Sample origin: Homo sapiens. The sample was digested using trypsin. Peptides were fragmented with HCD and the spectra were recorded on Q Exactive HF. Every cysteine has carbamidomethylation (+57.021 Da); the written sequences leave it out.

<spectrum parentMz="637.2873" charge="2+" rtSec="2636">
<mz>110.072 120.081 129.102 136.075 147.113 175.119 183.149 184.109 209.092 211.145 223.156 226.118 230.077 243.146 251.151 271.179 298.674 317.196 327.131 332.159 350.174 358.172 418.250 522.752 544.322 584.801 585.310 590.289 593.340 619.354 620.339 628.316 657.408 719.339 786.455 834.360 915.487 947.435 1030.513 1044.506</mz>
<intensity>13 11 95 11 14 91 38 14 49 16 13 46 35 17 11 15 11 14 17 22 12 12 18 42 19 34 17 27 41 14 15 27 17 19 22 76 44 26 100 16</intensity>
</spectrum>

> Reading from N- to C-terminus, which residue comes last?
Arginine, R.

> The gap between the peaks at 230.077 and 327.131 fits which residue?
The spacing of 97.054 matches proline (P), whose residue mass is 97.053.

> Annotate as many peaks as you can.
175.119 = y1+ +R; 317.196 = y3+ +AA; 590.289 = y6+ +GTD; 719.339 = y7+ +E; 834.360 = y8+ +N[Deamidated]; 947.435 = y9+ +L; 1044.506 = y10+ +P; 522.752 = y10++; 230.077 = b2+ +DN; 327.131 = b3+ +P

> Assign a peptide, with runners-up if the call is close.
DNPLN[Deamidated]EGTDAAR
Probability: 0.99
Not ruled out: -

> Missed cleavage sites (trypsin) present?
None present.